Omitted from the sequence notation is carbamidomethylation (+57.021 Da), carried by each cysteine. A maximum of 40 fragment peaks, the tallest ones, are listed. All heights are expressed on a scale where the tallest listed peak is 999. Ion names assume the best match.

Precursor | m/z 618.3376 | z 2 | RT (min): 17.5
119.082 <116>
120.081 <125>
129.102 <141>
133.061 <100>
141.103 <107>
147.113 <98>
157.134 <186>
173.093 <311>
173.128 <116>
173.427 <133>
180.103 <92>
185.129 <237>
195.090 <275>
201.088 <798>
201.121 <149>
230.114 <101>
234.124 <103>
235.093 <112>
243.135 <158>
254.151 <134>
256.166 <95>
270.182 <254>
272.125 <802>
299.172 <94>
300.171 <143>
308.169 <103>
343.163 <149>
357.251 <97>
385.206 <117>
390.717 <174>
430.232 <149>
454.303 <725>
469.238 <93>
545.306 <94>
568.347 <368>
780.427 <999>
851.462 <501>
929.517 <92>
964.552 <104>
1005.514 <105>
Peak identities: 129.10 (y1-H2O), 147.11 (y1), 157.13 (int. AL-CO), 173.09 (a2), 185.13 (int. AL), 201.09 (b2), 256.17 (int. ALA), 272.13 (b3), 357.25 (y3), 385.21 (b4), 390.72 (y7 2+), 454.30 (y4), 568.35 (y5), 780.43 (y7), 851.46 (y8), 964.55 (y9)
Possible peptides:
1) AEALAPDNPPLK | almost certain, 99%
Modified residues: none
Mass error: +4.0 ppm
Intensity explained: 65%
Cleavages seen: 8 of 11
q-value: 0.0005

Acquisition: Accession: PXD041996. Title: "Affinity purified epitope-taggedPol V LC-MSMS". Taxon: Arabidopsis thaliana. Digestion enzyme: trypsin. Instrument used: Q Exactive. Fragmentation used: HCD.